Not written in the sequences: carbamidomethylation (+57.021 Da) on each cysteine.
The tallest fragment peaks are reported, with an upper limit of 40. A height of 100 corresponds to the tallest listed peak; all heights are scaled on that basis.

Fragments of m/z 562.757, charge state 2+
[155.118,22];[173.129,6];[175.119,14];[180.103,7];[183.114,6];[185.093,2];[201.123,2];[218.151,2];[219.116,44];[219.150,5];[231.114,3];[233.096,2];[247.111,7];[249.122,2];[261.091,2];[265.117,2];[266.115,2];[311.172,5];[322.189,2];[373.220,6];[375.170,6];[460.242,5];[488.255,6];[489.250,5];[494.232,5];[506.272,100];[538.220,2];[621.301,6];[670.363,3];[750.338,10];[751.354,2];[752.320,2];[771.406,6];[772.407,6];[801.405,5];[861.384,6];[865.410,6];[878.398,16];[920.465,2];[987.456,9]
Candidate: M[+15.9949]VQEDPSFR
Confidence: confident
Molecular formula: C47H73N13O17S | Calculated mass: 1123.4968 Da | Order taken from the database: M1-V2, P6-S7
Peak annotations: y1+ at 175.119, y2+ at 322.189, y4+ at 506.272, y5+ at 621.301, y6+ at 750.338, y7+ at 878.398, b2+ at 247.111, b3+ at 375.170, y4-H2O+ at 488.255, y4-NH3+ at 489.250, y7-NH3+ at 861.384, b2-CH4SO+ at 183.114, b3-CH4SO+ at 311.172, a2+ at 219.116, PS internal at 185.093

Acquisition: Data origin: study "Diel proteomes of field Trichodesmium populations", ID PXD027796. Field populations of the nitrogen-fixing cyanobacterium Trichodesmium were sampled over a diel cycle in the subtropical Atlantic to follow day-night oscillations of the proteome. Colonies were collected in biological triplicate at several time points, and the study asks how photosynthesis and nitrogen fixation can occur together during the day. Recorded for this sample: organism: Trichodesmium; material: colonies of mixed morphology; setting: open ocean surface, subtropical Atlantic; extract: SDS protein extract, tryptic digest. Digested with trypsin. Spectra were acquired on Q Exactive HF.